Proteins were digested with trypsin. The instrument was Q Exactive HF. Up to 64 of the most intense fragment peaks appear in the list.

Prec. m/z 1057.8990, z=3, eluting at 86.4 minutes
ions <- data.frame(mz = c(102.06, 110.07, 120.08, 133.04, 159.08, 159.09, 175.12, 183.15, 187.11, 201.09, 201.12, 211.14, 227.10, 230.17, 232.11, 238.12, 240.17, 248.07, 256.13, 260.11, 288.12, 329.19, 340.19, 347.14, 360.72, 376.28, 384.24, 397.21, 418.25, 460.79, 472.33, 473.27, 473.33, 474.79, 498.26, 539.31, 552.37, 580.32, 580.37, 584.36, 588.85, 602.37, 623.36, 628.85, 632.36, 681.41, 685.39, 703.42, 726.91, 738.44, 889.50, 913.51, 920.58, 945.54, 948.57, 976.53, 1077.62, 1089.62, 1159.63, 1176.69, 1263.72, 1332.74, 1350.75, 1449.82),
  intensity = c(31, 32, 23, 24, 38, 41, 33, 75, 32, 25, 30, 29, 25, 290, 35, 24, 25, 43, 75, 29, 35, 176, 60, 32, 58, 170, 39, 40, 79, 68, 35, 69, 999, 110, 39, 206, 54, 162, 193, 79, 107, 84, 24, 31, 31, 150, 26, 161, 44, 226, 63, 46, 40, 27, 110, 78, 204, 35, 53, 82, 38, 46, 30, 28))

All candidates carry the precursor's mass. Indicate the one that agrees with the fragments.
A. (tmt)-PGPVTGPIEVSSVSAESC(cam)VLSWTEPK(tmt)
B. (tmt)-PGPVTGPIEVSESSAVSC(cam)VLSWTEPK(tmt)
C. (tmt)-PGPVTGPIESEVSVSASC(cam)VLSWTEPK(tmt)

(A)
Counting the matched b and y ions gives 17 for A, 15 for B and 13 for C.

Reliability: very high, 99%
Matched peaks:
102.06 → Imm-E
133.04 → Imm-C(cam)
159.08 → int. TG
159.09 → Imm-W
183.15 → int. PI-CO
187.11 → int. VS
201.09 → int. AE
201.12 → int. VT
211.14 → int. PI
227.10 → int. EP
230.17 → intact tag
232.11 → int. C(cam)V-CO
238.12 → int. TGP-H2O
248.07 → int. SC(cam)
256.13 → int. TGP
260.11 → int. C(cam)V
288.12 → int. SAE
340.19 → int. PIE
347.14 → int. SC(cam)V
376.28 → y1
384.24 → b2
397.21 → int. GPIE
473.33 → y2
552.37 → a4
580.37 → b4
584.36 → y3-H2O
602.37 → y3
681.41 → b5
703.42 → y4
738.44 → b6
889.50 → y5
920.58 → a8
948.57 → b8
976.53 → y6
1077.62 → b9
1089.62 → y7
1176.69 → b10
1263.72 → b11
1332.74 → b12-H2O
1350.75 → b12
1449.82 → b13